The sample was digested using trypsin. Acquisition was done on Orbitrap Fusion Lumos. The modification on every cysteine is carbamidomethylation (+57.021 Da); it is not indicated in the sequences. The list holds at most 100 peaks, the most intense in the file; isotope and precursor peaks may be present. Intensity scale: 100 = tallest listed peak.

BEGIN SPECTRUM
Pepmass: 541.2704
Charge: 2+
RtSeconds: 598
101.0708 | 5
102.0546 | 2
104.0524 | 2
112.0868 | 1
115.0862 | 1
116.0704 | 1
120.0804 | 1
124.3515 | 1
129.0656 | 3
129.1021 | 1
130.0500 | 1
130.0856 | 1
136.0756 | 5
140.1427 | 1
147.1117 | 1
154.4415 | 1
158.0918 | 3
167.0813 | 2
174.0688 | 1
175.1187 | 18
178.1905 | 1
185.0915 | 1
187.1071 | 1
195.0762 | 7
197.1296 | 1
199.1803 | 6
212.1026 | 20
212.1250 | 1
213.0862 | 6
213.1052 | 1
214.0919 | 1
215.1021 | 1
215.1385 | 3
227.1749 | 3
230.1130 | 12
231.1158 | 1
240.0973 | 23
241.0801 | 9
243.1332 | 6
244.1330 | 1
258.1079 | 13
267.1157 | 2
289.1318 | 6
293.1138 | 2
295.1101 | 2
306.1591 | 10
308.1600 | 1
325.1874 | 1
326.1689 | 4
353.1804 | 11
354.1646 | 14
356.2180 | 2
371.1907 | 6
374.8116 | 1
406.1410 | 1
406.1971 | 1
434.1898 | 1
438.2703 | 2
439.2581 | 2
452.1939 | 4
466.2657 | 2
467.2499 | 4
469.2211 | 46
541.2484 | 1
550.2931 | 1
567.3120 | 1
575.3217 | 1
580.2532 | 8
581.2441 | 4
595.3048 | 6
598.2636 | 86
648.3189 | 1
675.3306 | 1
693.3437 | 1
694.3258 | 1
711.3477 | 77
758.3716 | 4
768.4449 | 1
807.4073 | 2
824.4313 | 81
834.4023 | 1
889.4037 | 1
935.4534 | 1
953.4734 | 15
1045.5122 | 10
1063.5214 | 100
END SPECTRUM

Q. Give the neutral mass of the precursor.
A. 1080.526 Da, i.e. (m/z − 1.00728) × 2.

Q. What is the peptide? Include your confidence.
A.
1) QELLEYMR (confidence 0.99)

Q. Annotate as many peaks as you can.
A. y1 +R = 175.12; y2 +M = 306.16; y3 +Y = 469.22; y4 +E = 598.26; y5 +L = 711.35; y6 +L = 824.43; y7 +E = 953.47; b2 +QE = 258.11; b3 +L = 371.19; y1-NH3 = 158.09; y2-NH3 = 289.13; y3-NH3 = 452.19; y4-H2O = 580.25; y5-H2O = 693.34; y5-NH3 = 694.33; y6-NH3 = 807.41; b2-H2O = 240.10; b2-NH3 = 241.08; b3-H2O = 353.18; b3-NH3 = 354.16; b4-H2O = 466.27; b4-NH3 = 467.25; b5-H2O = 595.30; b6-H2O = 758.37; b7-H2O = 889.40; a1 = 101.07; a2 = 230.11; int. LL-CO = 199.18; int. EL-CO = 215.14; int. LL = 227.17; int. EL = 243.13; int. YM-CO = 267.12; int. EY = 293.11; int. YM = 295.11; int. ELL = 356.22; int. LEY = 406.20; Imm-E = 102.05; Imm-M = 104.05; Imm-R-NH3 = 112.09; Imm-Y = 136.08; a2 iso1 = 231.12

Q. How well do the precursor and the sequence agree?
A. The m/z calculates to 541.2710, so the error is -1.0 ppm.

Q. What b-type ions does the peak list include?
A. b2 and b3.

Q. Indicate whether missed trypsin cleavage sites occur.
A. No missed sites.

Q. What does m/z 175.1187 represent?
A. It is y1 at m/z 175.1187: the last residue (R), charge 1+.